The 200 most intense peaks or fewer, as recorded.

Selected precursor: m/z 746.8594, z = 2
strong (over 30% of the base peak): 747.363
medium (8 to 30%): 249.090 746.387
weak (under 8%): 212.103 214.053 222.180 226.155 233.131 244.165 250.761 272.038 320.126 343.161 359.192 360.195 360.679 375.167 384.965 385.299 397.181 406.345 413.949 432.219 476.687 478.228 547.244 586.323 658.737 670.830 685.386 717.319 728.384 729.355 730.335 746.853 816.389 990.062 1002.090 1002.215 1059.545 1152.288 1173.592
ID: TM(ox)ANPNYVNEVPK (0.99)
PTMs: oxidation on M2
Chemical formula: C64H101N17O22S
Monoisotopic mass: 1491.7028 Da
Error: +1.0 ppm
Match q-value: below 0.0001
Source protein: Uncharacterized protein (CT0164, Q8KG06)
Position in protein: 25-37
Organism: Chlorobaculum tepidum
Measured neutral mass: 1491.704 Da
Order taken from the database: T1-M2, P5-Y7, N9-V11, P12-K13
Peak assignments: 244.165 -> y2, 586.323 -> y5, 685.386 -> y6, 1059.545 -> y9, 1173.592 -> y10, 249.090 -> b2, 320.126 -> b3, 226.155 -> y2-H2O, 746.853 -> precursor++, 343.161 -> int(VNE), 375.167 -> int(PNY), 397.181 -> int(ANPN), 717.319 -> int(PNYVNE)

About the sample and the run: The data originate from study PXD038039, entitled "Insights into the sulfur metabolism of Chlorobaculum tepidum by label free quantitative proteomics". The sample originates from Chlorobaculum tepidum TLS. Conditions of this sample: material: whole cell lysate; time: 20 hours post incubation. Proteolysis: trypsin. Fragmentation used: HCD.